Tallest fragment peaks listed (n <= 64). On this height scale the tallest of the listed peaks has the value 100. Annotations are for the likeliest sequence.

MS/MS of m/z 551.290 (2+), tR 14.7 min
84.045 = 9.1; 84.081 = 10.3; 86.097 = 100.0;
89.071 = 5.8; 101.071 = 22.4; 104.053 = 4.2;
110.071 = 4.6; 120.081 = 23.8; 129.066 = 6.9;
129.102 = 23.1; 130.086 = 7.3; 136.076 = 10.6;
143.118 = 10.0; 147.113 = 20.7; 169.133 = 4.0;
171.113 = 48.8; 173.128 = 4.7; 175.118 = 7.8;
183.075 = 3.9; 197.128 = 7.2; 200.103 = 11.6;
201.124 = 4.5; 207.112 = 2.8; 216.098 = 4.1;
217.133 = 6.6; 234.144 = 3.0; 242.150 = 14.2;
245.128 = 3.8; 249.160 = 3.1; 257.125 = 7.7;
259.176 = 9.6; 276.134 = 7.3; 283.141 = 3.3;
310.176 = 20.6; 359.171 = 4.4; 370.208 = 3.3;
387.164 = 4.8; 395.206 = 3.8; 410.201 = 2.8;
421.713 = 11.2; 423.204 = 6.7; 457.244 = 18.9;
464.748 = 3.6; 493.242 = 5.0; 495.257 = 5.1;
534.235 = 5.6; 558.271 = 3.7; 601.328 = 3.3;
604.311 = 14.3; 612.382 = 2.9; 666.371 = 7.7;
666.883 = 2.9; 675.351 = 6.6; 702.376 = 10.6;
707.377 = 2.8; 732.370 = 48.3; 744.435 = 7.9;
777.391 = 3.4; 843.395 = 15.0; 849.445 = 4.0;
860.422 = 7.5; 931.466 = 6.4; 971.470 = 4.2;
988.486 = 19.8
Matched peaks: {"147.113": "y1 +K", "310.176": "y2 +Y", "457.244": "y3 +F", "604.311": "y4 +F", "675.351": "y5 +A", "732.370": "y6 +G", "860.422": "y7 +Q", "931.466": "y8 +A", "988.486": "y9 +G", "171.113": "b2 +LG", "242.150": "b3 +A", "370.208": "b4 +Q", "129.102": "y1-H2O", "130.086": "y1-NH3", "843.395": "y7-NH3", "971.470": "y9-NH3", "410.201": "b5-NH3", "143.118": "a2", "129.066": "GA internal", "200.103": "AQ internal", "257.125": "GAQ internal", "276.134": "GAF internal", "423.204": "GAFF internal", "84.045": "Imm-Q-NH3", "84.081": "Imm-K-NH3", "86.097": "Imm-L/I", "101.071": "Imm-Q", "120.081": "Imm-F", "136.076": "Imm-Y"}
Rank 1: LGAQGAFFYK (high)
Mods: none; Monoisotopic mass: 1100.5655 Da; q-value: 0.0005; Neutral mass: 1100.565 Da

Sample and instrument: Recorded for this sample: organism: unclassified Chromatiaceae bacterium; strain: isolate SS13; material: cells. The digestion used trypsin. The mass spectrometer was Q Exactive HF.